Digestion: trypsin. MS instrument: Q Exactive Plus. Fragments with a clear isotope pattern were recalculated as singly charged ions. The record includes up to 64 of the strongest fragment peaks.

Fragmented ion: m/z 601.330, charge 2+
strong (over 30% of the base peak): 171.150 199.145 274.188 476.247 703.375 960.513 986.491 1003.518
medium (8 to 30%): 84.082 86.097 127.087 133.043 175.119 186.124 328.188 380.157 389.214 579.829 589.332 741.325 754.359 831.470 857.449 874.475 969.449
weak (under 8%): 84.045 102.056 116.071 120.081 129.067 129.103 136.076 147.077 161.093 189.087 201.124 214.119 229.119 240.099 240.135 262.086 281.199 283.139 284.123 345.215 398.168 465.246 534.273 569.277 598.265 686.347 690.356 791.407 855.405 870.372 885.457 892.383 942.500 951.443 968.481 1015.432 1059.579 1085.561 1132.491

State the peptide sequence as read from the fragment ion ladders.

Precursor m/z = 601.330, charge = 2+, neutral mass = 1200.645 Da.

The y series goes from the C-terminus, and its starting value is water plus a proton (19.018):
y1 175.119: +156.101 = R
y2 274.188: +99.069 = V
y3 389.214: +115.026 = D
y4 476.247: +87.033 = S
y5 589.332: +113.085 = L/I
y6 703.375: +114.043 = N
y7 874.475: +171.100 = K(+43.01)
y8 1003.518: +129.043 = E
Delta mass, final y ion to intact peptide (MH+): 198.13 = a mass that would fit V + V

b ions in order from the N-terminus, measured from a proton (1.007):
b2 199.145: +198.138 = a mass that would fit V + V
b3 328.188: +129.043 = E

From these steps alone: [198.138 Da]EK(carb)NLSDVR. Each L may be isoleucine.

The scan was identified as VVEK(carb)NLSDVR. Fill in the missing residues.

VV accounts for the 198.138 gap (calc. 198.137).
Total: 1200.646 Da calculated, 1200.645 Da from the precursor.

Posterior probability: 90%
Annotation: {"84.045": "immonium E-H2O", "86.097": "immonium L/I", "102.056": "immonium E", "171.150": "a2", "175.119": "y1", "199.145": "b2", "201.124": "LS internal", "229.119": "VE internal", "274.188": "y2", "328.188": "b3", "389.214": "y3", "476.247": "y4", "589.332": "y5", "686.347": "y6-NH3", "703.375": "y6", "857.449": "y7-NH3", "874.475": "y7", "986.491": "y8-NH3", "1003.518": "y8", "1085.561": "y9-NH3"}